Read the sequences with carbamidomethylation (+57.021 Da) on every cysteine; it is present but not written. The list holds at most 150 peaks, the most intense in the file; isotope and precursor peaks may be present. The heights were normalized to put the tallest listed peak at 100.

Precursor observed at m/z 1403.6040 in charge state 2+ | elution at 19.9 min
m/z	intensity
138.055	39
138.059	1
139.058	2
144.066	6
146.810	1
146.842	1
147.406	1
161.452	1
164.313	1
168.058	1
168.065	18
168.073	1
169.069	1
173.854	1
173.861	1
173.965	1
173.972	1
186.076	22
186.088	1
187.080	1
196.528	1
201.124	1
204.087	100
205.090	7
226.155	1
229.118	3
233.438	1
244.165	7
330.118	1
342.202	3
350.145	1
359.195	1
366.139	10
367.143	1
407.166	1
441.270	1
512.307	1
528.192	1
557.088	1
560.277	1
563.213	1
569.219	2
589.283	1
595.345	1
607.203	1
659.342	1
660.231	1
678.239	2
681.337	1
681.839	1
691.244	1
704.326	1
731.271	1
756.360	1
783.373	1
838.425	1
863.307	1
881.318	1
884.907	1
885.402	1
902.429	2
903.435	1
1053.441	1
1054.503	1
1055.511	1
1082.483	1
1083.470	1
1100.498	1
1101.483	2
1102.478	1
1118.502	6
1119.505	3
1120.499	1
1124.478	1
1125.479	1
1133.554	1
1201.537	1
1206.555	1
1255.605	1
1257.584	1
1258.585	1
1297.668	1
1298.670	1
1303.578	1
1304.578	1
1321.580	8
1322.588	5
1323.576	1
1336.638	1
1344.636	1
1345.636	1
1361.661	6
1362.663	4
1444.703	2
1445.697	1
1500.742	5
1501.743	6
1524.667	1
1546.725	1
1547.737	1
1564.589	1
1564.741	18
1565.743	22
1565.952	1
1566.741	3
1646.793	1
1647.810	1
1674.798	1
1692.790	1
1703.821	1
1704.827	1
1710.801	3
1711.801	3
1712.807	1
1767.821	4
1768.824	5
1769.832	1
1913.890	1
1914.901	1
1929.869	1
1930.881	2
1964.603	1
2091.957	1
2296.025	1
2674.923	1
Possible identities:
1. VELVAM(+15.99)N(+1444.53)ETDPK	90%
Modified residues: oxidation on M6 and an N-glycan of composition HexNAc4Hex3Fuc1 on N7; Formula: C113H188N18O61S; Theoretical neutral mass: 2805.1883 Da; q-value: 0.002; Taxon: Mus musculus; Neutral mass: 2805.193 Da; Stretches of unproven order: V1-E2, V4-E8, T9-D10, P11-K12
Annotated peaks:
204.087: ox HexNAc
138.055: ox HexNAc fragment
186.076: ox HexNAc-H2O
1565.743: Y1 iso1
1564.741: Y1
168.065: ox HexNAc-2H2O
366.139: ox HexHexNAc
205.090: ox HexNAc iso1
244.165: y2
1361.661: Y0
144.066: ox HexNAc fragment
1118.502: b10
1768.824: Y2 iso1
1362.663: Y0 iso1
1767.821: Y2
1119.505: b10 iso1
1566.741: Y1 iso2
1711.801: Y1+Fuc iso1
1710.801: Y1+Fuc
342.202: b3
229.118: b2
139.058: ox HexNAc fragment iso1
902.429: b8
1101.483: b10-NH3
169.069: ox HexNAc-2H2O iso1
187.080: ox HexNAc-H2O iso1
885.402: b8-NH3
367.143: ox HexHexNAc iso1
903.435: b8 iso1
1054.503: b10-CH4SO
1769.832: Y2 iso2
226.155: y2-H2O
1120.499: b10 iso2
1055.511: b10-CH4SO iso1
1102.478: b10-NH3 iso1
1712.807: Y1+Fuc iso2
595.345: b6-CH4SO
838.425: b8-CH4SO

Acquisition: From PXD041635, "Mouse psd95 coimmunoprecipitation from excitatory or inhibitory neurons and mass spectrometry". The biological material was derived from Mus musculus. Conditions of this sample: genotype: PSD95-GFP knock-in, Cre in vGAT inhibitory neurons; neuron type: inhibitory; extract: GFP nanobody pull-down of PSD95 complexes. The digesting enzyme was trypsin. Instrument: LTQ, HCD.